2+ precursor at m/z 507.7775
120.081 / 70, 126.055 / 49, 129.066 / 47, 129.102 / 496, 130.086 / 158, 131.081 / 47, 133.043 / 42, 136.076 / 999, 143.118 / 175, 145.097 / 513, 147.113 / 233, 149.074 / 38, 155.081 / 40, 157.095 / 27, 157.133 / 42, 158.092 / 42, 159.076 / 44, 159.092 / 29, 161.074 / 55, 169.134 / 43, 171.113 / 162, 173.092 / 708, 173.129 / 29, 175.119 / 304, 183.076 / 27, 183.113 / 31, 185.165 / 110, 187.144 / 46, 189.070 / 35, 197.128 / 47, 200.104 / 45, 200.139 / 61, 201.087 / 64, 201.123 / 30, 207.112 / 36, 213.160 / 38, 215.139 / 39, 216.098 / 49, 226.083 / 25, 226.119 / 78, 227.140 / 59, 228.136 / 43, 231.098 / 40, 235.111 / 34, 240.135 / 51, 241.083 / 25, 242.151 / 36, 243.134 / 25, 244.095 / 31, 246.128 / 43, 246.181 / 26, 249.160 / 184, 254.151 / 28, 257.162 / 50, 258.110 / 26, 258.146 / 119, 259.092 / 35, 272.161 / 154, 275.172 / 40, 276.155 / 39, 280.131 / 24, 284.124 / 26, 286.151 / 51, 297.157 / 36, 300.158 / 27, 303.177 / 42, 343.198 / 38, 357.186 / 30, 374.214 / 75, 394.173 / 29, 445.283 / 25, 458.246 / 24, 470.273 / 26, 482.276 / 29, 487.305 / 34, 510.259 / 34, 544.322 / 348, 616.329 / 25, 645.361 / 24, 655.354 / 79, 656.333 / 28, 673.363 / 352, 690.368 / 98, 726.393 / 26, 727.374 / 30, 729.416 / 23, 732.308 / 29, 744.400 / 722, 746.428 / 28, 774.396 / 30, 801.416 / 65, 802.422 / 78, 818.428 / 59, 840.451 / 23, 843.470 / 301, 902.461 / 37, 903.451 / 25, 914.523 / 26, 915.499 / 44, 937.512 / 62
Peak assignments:
y1 147.11
y2 276.16
y6 690.37
y7 818.43
y8(2+) 458.25
b2 197.13
y1-H2O 129.10
y1-NH3 130.09
y2-H2O 258.15
a2 169.13
Shortlist:
* VPQATELEK | 90%
PTMs: none
Molecular formula: C44H75N11O16
Monoisotopic mass: 1013.5393 Da
Mass error: +1.1 ppm
Bonds covered: 5 of 8
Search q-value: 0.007
Order not fixed by the main ion series: A4-L7

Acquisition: Proteins were proteolysed with trypsin. The instrument in this experiment was Q Exactive HF; ions were fragmented by HCD.